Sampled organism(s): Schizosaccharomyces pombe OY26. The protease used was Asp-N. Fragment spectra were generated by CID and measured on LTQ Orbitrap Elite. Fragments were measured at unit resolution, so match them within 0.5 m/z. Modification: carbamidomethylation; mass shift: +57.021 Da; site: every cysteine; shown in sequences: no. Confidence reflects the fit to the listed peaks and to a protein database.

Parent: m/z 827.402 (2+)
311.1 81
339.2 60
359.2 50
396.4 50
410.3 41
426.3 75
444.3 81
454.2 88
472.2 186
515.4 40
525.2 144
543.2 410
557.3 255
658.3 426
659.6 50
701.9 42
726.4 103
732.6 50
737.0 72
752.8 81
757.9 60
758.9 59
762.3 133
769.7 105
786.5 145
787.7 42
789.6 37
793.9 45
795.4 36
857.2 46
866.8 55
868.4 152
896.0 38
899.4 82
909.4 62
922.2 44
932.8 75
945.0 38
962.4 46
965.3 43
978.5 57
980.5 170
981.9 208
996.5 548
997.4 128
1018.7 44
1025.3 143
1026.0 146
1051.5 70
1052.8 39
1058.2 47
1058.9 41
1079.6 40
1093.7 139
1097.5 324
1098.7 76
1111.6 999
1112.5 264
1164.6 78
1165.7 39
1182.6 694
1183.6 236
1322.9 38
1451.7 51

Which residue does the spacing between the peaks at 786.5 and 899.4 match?
The gap comes to 112.9. The residue that fits is leucine or isoleucine (L/I), residue mass 113.1.

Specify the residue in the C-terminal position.
Leucine or isoleucine, L/I.

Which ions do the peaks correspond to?
557.3: y5
658.3: y6 +T
786.5: y7 +Q
899.4: y8 +L
1111.6: y10 +PD
1182.6: y11 +A
359.2: b4
472.2: b5 +I
543.2: b6 +A
868.4: b9 +PDL
996.5: b10 +Q
1097.5: b11 +T
1451.7: b14 +PQE
1164.6: y11-H2O
454.2: b5-H2O
525.2: b6-H2O
978.5: b10-H2O
1079.6: b11-H2O
444.3: a5
997.4: b10 isotope
1112.5: y10 isotope
1165.7: y11-H2O isotope
1183.6: y11 isotope

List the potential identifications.
  DEGGIAPDLQTPQEAL, confident, 99%

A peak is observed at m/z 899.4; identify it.
Peak at m/z 899.4, assigned y8: the last 8 residues (LQTPQEAL), charge 1+.

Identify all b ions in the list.
b4, b5, b6, b9, b10, b11 and b14.

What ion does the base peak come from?
The ion y10 gives the peak at m/z 1111.6; it corresponds to the last 10 residues (PDLQTPQEAL), charge 1+.

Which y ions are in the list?
y5, y6, y7, y8, y10 and y11.